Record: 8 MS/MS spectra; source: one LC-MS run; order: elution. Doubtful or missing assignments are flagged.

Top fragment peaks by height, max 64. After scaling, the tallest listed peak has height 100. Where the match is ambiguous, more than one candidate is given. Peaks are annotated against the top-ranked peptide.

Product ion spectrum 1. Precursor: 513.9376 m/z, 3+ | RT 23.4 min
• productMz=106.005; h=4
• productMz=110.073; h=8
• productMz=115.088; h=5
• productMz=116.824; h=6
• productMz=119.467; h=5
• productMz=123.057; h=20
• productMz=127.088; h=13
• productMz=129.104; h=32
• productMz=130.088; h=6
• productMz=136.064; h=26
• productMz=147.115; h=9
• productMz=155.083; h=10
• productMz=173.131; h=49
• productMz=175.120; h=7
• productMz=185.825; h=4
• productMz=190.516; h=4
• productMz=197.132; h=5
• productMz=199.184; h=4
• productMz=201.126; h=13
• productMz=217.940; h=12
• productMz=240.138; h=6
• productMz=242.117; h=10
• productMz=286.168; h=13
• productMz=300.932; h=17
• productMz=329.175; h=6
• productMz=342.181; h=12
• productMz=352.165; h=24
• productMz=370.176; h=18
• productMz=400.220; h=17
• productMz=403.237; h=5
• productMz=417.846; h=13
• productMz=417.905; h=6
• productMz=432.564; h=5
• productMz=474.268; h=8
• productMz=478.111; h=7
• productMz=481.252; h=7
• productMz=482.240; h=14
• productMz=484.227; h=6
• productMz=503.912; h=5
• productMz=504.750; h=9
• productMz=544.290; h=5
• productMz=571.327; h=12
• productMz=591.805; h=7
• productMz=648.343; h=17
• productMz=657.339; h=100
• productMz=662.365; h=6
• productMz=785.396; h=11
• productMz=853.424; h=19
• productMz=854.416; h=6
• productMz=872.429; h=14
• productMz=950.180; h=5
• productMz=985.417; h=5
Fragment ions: no assignments
Sequences that fit: no confident match

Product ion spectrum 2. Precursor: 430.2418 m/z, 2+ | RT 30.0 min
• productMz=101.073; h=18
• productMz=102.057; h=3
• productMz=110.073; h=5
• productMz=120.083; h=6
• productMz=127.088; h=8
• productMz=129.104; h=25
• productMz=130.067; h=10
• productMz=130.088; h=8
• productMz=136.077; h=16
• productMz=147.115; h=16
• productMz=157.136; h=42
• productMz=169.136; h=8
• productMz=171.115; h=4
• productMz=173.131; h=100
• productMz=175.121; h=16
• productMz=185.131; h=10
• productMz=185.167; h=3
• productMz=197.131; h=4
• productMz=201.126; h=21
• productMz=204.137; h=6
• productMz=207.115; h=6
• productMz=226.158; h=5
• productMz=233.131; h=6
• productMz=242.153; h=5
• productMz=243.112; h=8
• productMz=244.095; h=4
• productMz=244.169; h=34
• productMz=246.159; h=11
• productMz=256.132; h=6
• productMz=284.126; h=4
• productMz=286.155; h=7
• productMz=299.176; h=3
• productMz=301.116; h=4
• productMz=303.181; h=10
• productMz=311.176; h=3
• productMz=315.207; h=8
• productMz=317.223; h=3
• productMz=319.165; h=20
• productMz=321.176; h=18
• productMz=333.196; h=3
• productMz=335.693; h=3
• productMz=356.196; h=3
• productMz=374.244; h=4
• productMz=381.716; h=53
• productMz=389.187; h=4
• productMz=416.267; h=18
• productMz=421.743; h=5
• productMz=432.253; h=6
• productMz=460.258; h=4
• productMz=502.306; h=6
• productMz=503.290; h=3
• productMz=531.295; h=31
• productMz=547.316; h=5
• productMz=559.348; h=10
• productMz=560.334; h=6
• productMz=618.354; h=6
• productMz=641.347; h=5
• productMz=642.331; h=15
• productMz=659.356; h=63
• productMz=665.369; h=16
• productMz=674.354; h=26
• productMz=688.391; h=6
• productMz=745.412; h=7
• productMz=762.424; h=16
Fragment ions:
y1 +K	147.115
y7	745.412
b3 +NAI	299.176
b6 +NQT	642.331
y1-NH3	130.088
y2-NH3	201.126
Sequences that fit:
#1 NAINQTAK (prob. 30%)
#2 VTQEVQR (prob. 25%)

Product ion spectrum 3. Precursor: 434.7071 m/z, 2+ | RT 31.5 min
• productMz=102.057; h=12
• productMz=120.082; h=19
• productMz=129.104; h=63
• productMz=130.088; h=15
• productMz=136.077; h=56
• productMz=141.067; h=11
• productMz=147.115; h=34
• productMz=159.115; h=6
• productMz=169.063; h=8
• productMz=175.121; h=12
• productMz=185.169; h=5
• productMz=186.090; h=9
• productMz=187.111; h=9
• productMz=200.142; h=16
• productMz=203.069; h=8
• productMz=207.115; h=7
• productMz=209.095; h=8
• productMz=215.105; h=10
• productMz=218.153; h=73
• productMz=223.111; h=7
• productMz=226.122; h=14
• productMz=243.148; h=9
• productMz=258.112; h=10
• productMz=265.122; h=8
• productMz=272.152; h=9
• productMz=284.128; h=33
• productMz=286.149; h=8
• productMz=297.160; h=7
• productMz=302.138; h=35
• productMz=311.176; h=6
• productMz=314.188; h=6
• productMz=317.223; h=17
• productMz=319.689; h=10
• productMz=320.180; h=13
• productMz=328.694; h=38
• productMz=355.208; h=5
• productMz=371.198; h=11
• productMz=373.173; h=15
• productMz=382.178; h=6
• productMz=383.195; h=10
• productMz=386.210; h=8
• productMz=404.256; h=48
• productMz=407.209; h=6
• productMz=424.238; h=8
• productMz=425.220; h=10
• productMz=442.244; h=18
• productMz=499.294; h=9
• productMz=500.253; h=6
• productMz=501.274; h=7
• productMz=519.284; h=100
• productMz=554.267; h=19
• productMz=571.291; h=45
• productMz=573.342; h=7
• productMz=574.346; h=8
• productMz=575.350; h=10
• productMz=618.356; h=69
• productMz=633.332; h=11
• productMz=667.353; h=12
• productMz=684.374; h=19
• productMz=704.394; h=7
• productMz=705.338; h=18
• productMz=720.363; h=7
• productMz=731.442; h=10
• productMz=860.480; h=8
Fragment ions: no assignments
Sequences that fit: none found

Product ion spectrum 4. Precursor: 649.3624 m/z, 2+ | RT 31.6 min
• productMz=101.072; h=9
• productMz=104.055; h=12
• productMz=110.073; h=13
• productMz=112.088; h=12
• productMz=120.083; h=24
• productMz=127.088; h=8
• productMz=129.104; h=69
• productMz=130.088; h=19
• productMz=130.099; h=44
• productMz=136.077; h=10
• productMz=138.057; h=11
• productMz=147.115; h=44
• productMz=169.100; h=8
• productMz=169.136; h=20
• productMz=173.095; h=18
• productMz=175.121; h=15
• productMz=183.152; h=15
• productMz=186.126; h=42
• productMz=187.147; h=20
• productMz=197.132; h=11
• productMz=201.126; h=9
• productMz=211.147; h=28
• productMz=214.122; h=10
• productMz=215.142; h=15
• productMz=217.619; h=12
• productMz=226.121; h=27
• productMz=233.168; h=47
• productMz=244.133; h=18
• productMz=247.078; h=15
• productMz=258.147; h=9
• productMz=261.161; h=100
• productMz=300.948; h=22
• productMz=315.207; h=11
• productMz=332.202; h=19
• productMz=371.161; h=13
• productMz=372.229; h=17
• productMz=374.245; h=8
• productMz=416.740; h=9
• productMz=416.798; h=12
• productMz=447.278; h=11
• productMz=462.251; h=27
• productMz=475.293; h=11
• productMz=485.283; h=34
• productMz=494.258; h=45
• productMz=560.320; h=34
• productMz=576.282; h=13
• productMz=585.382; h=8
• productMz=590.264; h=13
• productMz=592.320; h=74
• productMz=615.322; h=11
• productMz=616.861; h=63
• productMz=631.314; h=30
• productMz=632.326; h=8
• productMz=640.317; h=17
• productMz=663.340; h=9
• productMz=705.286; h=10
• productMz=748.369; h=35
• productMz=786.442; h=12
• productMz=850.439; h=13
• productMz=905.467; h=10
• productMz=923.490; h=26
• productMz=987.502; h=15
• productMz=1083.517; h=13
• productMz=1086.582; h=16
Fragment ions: no assignments
Sequences that fit: none found

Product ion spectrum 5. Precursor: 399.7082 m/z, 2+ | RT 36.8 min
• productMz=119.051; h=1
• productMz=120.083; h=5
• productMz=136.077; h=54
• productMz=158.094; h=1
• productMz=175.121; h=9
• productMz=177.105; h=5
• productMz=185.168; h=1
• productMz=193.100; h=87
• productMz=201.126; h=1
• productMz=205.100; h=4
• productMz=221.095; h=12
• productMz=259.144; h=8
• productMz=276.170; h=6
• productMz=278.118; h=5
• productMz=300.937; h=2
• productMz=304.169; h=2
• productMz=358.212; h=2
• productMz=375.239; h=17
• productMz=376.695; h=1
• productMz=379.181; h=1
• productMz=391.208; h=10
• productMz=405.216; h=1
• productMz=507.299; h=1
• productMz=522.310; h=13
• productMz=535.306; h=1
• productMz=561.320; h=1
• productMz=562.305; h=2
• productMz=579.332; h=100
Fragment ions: no assignments
Sequences that fit: unassigned

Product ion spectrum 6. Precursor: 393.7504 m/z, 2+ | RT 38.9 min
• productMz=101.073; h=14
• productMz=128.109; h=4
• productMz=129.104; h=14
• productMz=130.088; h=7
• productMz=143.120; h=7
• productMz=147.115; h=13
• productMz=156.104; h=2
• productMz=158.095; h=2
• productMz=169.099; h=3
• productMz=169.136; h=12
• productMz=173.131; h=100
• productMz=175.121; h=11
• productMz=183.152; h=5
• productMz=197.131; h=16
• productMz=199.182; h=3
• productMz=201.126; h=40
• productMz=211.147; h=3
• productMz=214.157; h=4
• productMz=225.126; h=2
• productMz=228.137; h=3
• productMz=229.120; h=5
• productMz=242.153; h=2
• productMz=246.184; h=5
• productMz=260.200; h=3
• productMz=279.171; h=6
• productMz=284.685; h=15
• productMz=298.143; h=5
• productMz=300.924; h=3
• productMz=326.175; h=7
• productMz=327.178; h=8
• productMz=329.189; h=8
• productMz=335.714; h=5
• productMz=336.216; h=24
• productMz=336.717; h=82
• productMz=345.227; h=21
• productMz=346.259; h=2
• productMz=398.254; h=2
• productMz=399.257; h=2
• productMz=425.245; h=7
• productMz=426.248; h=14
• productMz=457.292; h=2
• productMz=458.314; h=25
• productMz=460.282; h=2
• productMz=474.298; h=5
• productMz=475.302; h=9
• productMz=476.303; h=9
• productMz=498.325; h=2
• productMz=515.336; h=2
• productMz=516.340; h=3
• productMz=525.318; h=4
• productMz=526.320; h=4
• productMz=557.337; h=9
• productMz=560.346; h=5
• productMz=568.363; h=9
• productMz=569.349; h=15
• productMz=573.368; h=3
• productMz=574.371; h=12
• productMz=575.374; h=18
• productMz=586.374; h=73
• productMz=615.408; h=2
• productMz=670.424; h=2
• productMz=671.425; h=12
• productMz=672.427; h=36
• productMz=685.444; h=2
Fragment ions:
y1 +R	175.121
y3 +GL	345.227
y4 +I	458.314
y5 +Q	586.374
y6 +V	685.444
b2 +TV	201.126
b3 +Q	329.189
y1-NH3	158.095
y5-NH3	569.349
b4-NH3	425.245
a2	173.131
immonium Q	101.073
Sequences that fit:
#1 TVQIGLR (prob. 90%)

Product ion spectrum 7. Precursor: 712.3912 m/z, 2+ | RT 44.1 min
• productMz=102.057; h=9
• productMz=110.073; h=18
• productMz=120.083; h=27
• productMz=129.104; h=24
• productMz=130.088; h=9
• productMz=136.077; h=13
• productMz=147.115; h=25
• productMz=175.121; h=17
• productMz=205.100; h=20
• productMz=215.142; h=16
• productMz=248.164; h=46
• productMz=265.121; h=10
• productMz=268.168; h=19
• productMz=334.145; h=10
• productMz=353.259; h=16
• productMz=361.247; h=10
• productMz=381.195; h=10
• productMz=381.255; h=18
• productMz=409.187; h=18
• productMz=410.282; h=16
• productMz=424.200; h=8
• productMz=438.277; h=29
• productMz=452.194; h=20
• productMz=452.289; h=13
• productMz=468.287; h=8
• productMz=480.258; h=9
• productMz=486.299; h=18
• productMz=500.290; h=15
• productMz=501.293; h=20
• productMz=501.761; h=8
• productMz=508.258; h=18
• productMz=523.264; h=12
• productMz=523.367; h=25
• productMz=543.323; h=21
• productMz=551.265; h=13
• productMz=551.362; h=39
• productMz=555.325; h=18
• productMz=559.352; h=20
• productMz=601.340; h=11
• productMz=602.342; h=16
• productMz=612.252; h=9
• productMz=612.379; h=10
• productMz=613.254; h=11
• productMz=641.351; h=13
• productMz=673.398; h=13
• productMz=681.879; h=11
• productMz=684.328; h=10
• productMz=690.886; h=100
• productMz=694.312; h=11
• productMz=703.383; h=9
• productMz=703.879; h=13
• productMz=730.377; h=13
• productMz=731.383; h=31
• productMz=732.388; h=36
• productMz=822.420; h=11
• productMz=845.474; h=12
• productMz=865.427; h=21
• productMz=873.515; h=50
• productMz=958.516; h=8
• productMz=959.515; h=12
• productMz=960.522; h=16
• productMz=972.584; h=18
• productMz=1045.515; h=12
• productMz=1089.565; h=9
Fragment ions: no assignments
Sequences that fit: unidentified

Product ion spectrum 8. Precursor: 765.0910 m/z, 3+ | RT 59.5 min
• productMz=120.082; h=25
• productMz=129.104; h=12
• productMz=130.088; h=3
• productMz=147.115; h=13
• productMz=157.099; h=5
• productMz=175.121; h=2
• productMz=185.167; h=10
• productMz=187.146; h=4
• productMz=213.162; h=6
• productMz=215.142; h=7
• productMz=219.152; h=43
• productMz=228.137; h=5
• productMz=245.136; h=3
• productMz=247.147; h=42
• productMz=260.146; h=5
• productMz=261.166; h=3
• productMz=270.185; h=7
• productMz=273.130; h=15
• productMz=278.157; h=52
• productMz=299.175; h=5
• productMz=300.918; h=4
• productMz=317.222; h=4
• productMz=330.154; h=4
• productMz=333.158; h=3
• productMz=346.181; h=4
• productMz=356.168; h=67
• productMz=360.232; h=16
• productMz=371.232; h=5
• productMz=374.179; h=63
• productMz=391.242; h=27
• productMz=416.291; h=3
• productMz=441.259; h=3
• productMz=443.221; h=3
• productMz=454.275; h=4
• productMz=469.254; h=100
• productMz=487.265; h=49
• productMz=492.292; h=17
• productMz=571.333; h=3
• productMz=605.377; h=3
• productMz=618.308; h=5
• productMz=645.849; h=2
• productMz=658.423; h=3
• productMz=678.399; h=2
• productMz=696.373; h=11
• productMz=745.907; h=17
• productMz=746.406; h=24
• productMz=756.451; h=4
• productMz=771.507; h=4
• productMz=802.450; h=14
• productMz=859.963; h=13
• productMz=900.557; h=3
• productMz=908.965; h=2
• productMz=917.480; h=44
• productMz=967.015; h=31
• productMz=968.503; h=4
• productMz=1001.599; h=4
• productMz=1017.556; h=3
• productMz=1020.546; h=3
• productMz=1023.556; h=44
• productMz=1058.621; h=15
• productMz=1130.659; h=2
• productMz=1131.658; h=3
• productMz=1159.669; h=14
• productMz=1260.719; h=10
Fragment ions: no assignments
Sequences that fit: no reliable match

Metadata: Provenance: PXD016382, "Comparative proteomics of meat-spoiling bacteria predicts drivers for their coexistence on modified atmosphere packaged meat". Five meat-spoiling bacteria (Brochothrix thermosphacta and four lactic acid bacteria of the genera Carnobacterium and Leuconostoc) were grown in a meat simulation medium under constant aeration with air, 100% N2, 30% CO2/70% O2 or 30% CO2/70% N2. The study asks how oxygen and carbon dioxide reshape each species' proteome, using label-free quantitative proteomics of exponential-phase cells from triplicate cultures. Proteins were proteolysed with trypsin. Tandem mass spectra were obtained on Q Exactive HF-X by means of HCD fragmentation.